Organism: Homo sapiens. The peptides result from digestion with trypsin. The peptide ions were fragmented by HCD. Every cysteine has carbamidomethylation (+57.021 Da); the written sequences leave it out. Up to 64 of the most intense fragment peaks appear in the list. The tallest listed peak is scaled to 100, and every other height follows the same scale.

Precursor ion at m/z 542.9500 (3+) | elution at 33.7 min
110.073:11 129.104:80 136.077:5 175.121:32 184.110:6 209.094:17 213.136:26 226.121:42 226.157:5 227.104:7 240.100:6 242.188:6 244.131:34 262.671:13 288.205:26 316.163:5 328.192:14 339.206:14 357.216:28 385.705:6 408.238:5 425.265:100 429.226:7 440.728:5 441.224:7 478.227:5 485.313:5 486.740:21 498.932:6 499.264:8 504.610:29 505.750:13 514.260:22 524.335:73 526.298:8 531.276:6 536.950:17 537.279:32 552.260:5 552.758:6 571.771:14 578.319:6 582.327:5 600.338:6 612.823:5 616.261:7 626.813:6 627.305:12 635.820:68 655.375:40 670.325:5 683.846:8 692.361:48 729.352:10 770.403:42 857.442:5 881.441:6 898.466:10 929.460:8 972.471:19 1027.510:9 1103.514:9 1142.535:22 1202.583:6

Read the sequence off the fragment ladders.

The precursor ion (m/z 542.9500, charge 3+) has a neutral mass of 1625.828 Da.

Stepping through the y ions from the C-terminus, beginning from water plus a proton (19.018):
y1 175.121: +156.103 = R
y2 288.205: +113.084 = L/I
y3 425.265: +137.060 = H
y4 524.335: +99.070 = V
y5 655.375: +131.040 = M
y6 770.403: +115.028 = D
y7 898.466: +128.063 = Q
y8 1027.510: +129.044 = E
y9 1142.535: +115.025 = D
From the last y ion to the whole peptide (MH+): 484.30 = a gap that this step does not resolve

Start at 1.007 (a proton) and follow the b series from the N-terminus:
b2 244.131: +243.124 = a gap that could be D + K, or R + S
b3 357.216: +113.085 = L/I
b4 485.313: +128.097 = K
b5 600.338: +115.025 = D
b7 857.442: +257.104 = a gap that could be A + W, or E + Q
b8 972.471: +115.029 = D
b9 1103.514: +131.043 = M
b10 1202.583: +99.069 = V
Difference between MH+ less water and the last b ion: 406.24 = a gap that this step does not resolve

That gives [243.124]LKDEQDMVHLR; these steps do not settle the rest. Read L as L or I.

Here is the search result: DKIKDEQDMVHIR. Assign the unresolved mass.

243.124 = DK (calculated 243.122)
Whole peptide: calculated 1625.820 Da, measured 1625.828.

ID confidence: near certain
Annotation: 425.265 = y3, 524.335 = y4, 635.820 = y10^2, 692.361 = y11^2, 226.121 = b2-18, 770.403 = y6, 655.375 = y5, 244.131 = b2, 537.279 = p-17^3, 175.121 = y1, 504.610 = y12^3, 357.216 = b3, 213.136 = y3^2, 288.205 = y2, 1142.535 = y9, 514.260 = y8^2, 486.740 = b8^2, 972.471 = b8, 536.950 = p-18^3, 339.206 = b3-18, 571.771 = y9^2, 328.192 = y5^2, 262.671 = y4^2, 627.305 = y10-17^2, 110.073 = Imm-H, 898.466 = y7, 1027.510 = y8, 1103.514 = b9, 683.846 = y11-17^2, 441.224 = y7-17^2, 429.226 = b7^2, 227.104 = b2-17, 881.441 = y7-17, 385.705 = y6^2, 1202.583 = b10, 242.188 = int(KI), 626.813 = y10-18^2, 552.758 = b9^2 13C, 600.338 = b5, 478.227 = b8-17^2, 408.238 = y3-17, 485.313 = b4, 670.325 = b11^2, 857.442 = b7, 552.260 = b9^2, 440.728 = y7-18^2, 582.327 = b5-18